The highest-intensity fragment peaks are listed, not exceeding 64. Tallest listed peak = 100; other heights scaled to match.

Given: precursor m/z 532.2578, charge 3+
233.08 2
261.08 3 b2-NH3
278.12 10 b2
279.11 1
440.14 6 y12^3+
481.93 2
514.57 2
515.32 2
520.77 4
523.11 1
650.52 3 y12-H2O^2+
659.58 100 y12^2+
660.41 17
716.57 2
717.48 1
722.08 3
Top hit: YNPEEDKATGTLEK
Certainty: 0.90
Runners-up: none
Modified residues: none | Chemical formula: C68H107N17O27 | Precursor mass error: -0.4 ppm | Matched intensity: 77% | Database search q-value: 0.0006 | Order not fixed by the main ion series: Y1-N2, P3-K14

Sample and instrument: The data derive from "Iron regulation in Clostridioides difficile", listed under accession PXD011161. organism=Clostridioides difficile 050-P50-2011. Digestion was done with trypsin. Mass spectrometer: LTQ Orbitrap Elite. Fragmentation method: CID. Low-resolution MS/MS; allow 0.5 m/z on fragment masses.